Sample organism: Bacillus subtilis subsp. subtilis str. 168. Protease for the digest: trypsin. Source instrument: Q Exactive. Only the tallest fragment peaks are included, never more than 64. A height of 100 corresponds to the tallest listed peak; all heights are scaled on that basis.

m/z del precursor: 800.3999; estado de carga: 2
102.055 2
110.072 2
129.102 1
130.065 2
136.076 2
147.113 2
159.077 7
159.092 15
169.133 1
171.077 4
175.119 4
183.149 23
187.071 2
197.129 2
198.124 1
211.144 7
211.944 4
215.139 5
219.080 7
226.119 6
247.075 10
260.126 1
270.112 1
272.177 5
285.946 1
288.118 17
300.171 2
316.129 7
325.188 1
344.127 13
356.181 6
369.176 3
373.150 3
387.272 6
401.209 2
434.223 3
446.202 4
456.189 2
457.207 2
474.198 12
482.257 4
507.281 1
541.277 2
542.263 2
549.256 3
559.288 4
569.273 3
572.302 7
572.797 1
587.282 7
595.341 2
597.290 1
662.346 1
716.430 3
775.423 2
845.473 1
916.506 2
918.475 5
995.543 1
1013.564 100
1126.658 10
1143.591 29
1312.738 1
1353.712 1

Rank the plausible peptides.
{"DMPIPQE[+14.0157]LIDASEK": 0.90}

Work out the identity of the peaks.
mz,ion
147.113,y1
434.223,y4
549.256,y5
662.346,y6
775.423,y7
918.475,y8
1143.591,y10
572.302,y10++
1353.712,y12
247.075,b2
344.127,b3
457.207,b4
129.102,y1-H2O
219.080,a2
316.129,a3
288.118,internal-ASE
369.176,internal-PQE[+14.0157]
595.341,internal-PQE[+14.0157]LI
102.055,imm E